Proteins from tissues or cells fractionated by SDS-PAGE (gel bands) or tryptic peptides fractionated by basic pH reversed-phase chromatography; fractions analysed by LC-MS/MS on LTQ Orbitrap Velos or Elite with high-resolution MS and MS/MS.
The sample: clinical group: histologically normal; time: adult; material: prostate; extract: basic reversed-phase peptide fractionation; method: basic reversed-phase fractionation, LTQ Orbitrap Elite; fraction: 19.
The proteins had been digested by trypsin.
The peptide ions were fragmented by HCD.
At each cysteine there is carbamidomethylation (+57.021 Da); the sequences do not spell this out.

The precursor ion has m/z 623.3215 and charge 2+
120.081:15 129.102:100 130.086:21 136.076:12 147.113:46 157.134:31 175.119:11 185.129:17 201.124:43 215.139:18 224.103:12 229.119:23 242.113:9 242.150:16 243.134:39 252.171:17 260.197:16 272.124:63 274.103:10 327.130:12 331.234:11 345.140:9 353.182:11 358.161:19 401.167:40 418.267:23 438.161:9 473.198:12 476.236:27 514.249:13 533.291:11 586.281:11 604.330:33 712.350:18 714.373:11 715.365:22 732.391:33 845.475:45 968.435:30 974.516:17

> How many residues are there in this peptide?
It has 11 residues.

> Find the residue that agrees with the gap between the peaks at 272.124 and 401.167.
Gap of 129.043 observed, consistent with residue mass 129.043 for glutamate (E).

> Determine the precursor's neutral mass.
First m/z − 1.00728, then × 2: 1244.628 Da.

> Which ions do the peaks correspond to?
m/z 147.113: y1+
m/z 260.197: y2+
m/z 331.234: y3+
m/z 418.267: y4+
m/z 533.291: y5+
m/z 604.330: y6+
m/z 732.391: y7+
m/z 845.475: y8+
m/z 974.516: y9+
m/z 272.124: b2+
m/z 401.167: b3+
m/z 514.249: b4+
m/z 129.102: y1-H2O+
m/z 130.086: y1-NH3+
m/z 714.373: y7-H2O+
m/z 715.365: y7-NH3+
m/z 968.435: b9-H2O+
m/z 157.134: int(AI-CO)
m/z 185.129: int(AI)
m/z 215.139: int(LE-CO)
m/z 242.150: int(LQ)
m/z 243.134: int(LE)
m/z 274.103: int(ADS)
m/z 345.140: int(ADSA)

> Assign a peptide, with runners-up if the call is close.
(carb)-DLELQADSAIK (prob. 0.99)

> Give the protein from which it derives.
Myosin-11 (MYH11, P35749), residues 1628 to 1638.